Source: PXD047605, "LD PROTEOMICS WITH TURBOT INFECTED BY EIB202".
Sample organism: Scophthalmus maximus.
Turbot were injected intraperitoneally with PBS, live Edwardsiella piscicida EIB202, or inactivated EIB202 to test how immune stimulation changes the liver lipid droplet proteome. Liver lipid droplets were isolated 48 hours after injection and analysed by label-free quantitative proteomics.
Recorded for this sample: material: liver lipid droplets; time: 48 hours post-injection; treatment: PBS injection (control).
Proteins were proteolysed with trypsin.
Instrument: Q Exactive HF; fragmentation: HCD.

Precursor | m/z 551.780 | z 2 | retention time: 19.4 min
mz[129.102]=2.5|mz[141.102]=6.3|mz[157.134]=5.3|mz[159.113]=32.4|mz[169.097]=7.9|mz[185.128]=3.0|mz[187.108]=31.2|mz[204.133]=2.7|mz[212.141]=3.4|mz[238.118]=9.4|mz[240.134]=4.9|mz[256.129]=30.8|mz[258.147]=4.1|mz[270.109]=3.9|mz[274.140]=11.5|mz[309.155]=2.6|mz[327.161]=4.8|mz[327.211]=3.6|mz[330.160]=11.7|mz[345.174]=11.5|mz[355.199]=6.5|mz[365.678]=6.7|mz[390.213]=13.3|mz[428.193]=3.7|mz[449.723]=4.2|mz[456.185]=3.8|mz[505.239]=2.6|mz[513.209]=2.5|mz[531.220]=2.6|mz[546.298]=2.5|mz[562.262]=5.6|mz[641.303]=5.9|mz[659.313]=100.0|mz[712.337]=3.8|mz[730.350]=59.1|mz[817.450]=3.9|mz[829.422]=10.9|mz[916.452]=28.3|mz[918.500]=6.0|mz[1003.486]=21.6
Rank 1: VSSVAPGDWGK
Estimated confidence: secure
Molecular formula: C49H75N13O16
Explained intensity: 86%
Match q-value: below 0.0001
Observed mass: 1101.545 Da
Interpreted peaks: 204.133: y2 | 390.213: y3 | 505.239: y4 | 562.262: y5 | 659.313: y6 | 330.160: y6²⁺ | 730.350: y7 | 365.678: y7²⁺ | 829.422: y8 | 916.452: y9 | 1003.486: y10 | 187.108: b2 | 274.140: b3 | 129.102: y1-H2O | 641.303: y6-H2O | 712.337: y7-H2O | 449.723: y9-H2O²⁺ | 169.097: b2-H2O | 256.129: b3-H2O | 355.199: b4-H2O | 159.113: a2 | 270.109: int(PGD) | 345.174: int(SSVA) | 456.185: int(PGDW) | 513.209: int(PGDWG)